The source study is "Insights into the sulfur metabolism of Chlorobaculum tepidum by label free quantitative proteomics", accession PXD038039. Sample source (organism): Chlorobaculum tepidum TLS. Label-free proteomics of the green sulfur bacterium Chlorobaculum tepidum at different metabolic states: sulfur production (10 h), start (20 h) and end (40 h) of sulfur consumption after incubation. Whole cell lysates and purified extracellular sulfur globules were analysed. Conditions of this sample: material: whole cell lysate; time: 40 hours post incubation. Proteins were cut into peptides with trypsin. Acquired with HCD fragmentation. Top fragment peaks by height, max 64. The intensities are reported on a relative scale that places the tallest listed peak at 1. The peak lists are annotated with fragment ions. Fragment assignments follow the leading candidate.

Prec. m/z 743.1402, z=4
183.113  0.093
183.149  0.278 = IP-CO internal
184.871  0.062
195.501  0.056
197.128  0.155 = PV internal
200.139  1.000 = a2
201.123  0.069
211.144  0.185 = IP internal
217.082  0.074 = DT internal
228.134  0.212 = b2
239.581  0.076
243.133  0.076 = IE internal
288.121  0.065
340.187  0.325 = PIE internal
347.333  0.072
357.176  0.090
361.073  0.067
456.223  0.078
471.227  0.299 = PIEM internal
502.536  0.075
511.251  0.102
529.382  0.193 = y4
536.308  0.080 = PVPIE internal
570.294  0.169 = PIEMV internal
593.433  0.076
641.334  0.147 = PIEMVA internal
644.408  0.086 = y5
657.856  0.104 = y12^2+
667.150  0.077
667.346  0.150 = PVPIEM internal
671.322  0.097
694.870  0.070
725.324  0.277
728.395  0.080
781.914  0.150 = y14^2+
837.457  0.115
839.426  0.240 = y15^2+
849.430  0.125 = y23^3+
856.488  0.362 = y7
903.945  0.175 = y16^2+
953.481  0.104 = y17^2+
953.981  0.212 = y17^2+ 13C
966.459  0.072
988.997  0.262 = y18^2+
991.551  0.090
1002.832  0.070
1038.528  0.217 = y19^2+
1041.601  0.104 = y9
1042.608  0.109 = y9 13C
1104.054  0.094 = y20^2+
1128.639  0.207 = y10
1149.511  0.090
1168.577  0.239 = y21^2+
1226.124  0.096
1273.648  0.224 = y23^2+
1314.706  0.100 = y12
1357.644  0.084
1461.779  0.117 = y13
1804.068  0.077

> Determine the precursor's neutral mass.
Applying (m/z − 1.00728) × 4 yields 2968.532 Da.

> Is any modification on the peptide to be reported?
No, none.

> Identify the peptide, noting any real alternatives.
NIPVPIEMVAVEDTFGESGKPDDLLRK
Certainty: 0.99
Lower-ranked matches: none found

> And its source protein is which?
Transketolase, C-terminal subunit (CT0804, Q8KE86), residues 281 to 307.

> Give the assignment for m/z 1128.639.
At m/z 1128.639 the ion is y10, which denotes the last 10 residues (SGKPDDLLRK), charge 1+.